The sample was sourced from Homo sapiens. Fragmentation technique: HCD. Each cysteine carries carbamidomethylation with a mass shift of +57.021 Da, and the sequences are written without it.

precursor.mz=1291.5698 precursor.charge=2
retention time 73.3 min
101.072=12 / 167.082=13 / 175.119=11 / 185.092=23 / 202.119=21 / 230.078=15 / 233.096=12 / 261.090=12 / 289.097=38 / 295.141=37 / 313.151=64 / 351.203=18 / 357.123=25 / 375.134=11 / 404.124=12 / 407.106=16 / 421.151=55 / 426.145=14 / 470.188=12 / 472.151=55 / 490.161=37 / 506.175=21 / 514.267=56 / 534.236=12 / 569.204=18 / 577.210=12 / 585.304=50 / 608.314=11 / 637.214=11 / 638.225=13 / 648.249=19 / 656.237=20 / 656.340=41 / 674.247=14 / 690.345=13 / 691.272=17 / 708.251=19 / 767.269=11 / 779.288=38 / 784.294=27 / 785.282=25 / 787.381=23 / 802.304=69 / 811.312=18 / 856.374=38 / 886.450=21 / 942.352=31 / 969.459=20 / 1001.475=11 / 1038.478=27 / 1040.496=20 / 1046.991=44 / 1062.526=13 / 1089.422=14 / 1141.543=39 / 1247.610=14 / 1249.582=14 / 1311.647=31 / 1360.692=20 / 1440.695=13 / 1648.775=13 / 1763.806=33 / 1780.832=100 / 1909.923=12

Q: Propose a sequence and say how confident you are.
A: EMNDPSQPNEEGITALHNAICGAN 99%

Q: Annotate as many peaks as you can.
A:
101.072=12 immonium Q / 167.082=13 internal PS-H2O / 175.119=11 unknown / 185.092=23 internal PS / 202.119=21 unknown / 230.078=15 internal ND / 233.096=12 a2 / 261.090=12 b2 / 289.097=38 internal CGA / 295.141=37 internal PSQ-H2O / 313.151=64 internal PSQ / 351.203=18 unknown / 357.123=25 b3-H2O / 375.134=11 b3 / 404.124=12 y4-NH3 / 407.106=16 unknown / 421.151=55 y4 / 426.145=14 unknown / 470.188=12 internal PNEE / 472.151=55 b4-H2O / 490.161=37 b4 / 506.175=21 unknown / 514.267=56 unknown / 534.236=12 y5 / 569.204=18 b5-H2O / 577.210=12 unknown / 585.304=50 unknown / 608.314=11 unknown / 637.214=11 unknown / 638.225=13 unknown / 648.249=19 unknown / 656.237=20 b6-H2O / 656.340=41 unknown / 674.247=14 b6 / 690.345=13 unknown / 691.272=17 unknown / 708.251=19 unknown / 767.269=11 unknown / 779.288=38 unknown / 784.294=27 b7-H2O / 785.282=25 b7-NH3 / 787.381=23 unknown / 802.304=69 b7 / 811.312=18 unknown / 856.374=38 y8 / 886.450=21 unknown / 942.352=31 unknown / 969.459=20 y9 / 1001.475=11 unknown / 1038.478=27 y20-NH3 2+ / 1040.496=20 y10 / 1046.991=44 y20 2+ / 1062.526=13 unknown / 1089.422=14 unknown / 1141.543=39 y11 / 1247.610=14 unknown / 1249.582=14 unknown / 1311.647=31 y13 / 1360.692=20 unknown / 1440.695=13 y14 / 1648.775=13 unknown / 1763.806=33 y17-NH3 / 1780.832=100 y17 / 1909.923=12 unknown

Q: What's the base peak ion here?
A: m/z 1780.832 is y17: the last 17 residues (PNEEGITALHNAICGAN), charge 1+.

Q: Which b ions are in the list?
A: b2, b3, b4, b6 and b7.

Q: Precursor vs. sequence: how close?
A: +3.0 ppm, based on a calculated m/z of 1291.5659.

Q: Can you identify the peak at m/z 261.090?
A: m/z 261.090, ion b2, the first 2 residues (EM), charge 1+.